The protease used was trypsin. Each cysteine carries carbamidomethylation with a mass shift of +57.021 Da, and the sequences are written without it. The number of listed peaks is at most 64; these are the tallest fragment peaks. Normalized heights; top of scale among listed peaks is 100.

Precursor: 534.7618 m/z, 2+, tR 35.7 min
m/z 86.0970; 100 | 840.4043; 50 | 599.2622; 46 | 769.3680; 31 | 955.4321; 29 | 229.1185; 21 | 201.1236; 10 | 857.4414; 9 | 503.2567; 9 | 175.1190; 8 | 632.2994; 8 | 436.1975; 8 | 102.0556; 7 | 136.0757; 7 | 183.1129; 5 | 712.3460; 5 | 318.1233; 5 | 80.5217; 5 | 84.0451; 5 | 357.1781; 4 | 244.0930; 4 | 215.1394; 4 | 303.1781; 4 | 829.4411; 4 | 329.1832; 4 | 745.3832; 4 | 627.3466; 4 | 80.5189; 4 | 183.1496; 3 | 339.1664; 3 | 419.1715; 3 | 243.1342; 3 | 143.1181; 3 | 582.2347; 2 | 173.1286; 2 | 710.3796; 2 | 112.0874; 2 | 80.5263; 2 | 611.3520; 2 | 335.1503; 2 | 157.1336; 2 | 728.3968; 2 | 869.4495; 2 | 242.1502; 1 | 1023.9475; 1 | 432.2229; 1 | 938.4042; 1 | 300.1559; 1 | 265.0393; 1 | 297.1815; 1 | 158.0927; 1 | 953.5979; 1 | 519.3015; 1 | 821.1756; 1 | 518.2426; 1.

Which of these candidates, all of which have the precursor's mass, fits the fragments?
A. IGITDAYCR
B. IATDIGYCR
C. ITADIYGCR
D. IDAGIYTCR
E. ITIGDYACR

The answer is D.

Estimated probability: 99%
Peak identities: 86.0970 immonium L/I | 112.0874 immonium R-NH3 | 136.0757 immonium Y | 158.0927 y1-NH3 | 175.1190 y1 | 201.1236 a2 | 229.1185 b2 | 242.1502 internal AGI | 244.0930 internal DAG | 300.1559 b3 | 318.1233 y2-NH3 | 329.1832 a4 | 335.1503 y2 | 339.1664 b4-H2O | 357.1781 b4 | 419.1715 y3-NH3 | 436.1975 y3 | 582.2347 y4-NH3 | 599.2622 y4 | 712.3460 y5 | 769.3680 y6 | 840.4043 y7 | 938.4042 y8-NH3 | 955.4321 y8
Probable co-eluting peptide: VRELETELEAEQR (3+), giving 303.1781 y2 | 432.2229 y3 | 503.2567 y4 | 627.3466 b5 | 632.2994 y5 | 728.3968 b6 | 745.3832 y6 | 857.4414 b7